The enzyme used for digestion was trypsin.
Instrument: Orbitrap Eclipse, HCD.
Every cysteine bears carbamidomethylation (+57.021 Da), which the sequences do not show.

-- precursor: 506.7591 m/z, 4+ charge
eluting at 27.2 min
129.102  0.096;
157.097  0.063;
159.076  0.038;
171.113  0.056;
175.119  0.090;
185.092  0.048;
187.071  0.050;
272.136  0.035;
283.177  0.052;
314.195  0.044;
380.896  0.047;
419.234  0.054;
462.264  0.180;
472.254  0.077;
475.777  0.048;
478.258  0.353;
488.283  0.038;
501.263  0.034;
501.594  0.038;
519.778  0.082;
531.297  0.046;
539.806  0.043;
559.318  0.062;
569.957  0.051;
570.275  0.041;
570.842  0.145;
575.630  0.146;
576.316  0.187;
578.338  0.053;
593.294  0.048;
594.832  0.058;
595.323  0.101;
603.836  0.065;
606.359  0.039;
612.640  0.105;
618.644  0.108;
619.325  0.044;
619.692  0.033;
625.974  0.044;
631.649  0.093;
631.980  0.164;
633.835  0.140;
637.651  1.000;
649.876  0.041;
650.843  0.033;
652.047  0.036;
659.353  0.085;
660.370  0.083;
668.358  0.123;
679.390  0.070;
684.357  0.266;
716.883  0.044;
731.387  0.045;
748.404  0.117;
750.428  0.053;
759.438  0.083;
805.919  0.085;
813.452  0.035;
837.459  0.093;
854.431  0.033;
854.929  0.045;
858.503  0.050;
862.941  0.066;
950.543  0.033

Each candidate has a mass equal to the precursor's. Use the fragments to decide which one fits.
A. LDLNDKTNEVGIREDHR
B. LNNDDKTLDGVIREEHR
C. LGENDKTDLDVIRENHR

Choice C (LGENDKTDLDVIRENHR).

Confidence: almost certain
What each peak is:
- int(GE-CO), 159.076
- b2+, 171.113
- y1+, 175.119
- int(GE), 187.071
- y7++, 462.264
- y8++, 519.778
- y14+++, 575.630
- y9++, 576.316
- y15+++, 618.644
- y10++, 633.835
- y16+++, 637.651
- y11++, 684.357
- y12++, 748.404
- y13++, 805.919
- y14-NH3++, 854.431
- y14-NH3++ iso1, 854.929
- y14++, 862.941
Probable co-eluting peptide: SPEQQLSATQKFR (3+, m/z 507.27): b2+ 185.092, y5+ 679.390, y6+ 750.428, y7+ 837.459, y8+ 950.543